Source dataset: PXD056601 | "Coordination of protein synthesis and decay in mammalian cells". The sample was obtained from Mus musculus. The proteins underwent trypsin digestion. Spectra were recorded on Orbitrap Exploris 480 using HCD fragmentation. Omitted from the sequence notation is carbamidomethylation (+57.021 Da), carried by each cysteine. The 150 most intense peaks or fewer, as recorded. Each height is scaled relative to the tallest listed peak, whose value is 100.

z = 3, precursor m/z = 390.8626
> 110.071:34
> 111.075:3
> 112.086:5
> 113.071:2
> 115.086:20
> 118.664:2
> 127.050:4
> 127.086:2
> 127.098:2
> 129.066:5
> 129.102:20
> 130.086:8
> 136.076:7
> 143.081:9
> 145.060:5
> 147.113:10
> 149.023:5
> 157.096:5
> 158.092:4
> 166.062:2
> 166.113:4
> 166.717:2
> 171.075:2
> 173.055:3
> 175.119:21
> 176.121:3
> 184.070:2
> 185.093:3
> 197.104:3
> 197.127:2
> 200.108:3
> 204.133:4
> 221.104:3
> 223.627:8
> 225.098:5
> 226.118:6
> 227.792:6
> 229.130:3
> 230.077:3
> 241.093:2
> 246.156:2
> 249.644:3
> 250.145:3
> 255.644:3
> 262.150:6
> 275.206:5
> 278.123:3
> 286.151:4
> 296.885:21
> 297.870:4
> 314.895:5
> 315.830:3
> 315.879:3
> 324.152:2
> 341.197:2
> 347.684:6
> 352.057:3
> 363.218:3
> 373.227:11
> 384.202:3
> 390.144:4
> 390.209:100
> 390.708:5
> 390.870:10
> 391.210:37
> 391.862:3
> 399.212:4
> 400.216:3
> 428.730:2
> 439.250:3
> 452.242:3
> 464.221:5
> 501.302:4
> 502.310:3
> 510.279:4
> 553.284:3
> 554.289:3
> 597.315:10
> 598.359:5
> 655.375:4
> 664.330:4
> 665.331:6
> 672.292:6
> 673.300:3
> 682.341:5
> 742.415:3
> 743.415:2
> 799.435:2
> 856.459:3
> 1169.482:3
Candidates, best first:
1. AAGDGGSGPPEKK 99%
PTMs: none
Formula: C48H79N15O19
Precursor error: -1.4 ppm
Matched intensity: 17%
Bond coverage: 9 of 12
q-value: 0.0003
From protein: E3 ubiquitin-protein ligase BRE1B (Rnf40, Q3U319)
Organism: Mus musculus
Measured neutral mass: 1169.566 Da
Peak assignments: 147.113 y1 +K, 275.206 y2 +K, 501.302 y4 +PE, 598.359 y5 +P, 655.375 y6 +G, 742.415 y7 +S, 799.435 y8 +G, 856.459 y9 +G, 428.730 y9^2, 143.081 b2 +AA, 129.102 y1-H2O, 130.086 y1-NH3, 115.086 a2, 502.310 y4 isotope, 743.415 y7 isotope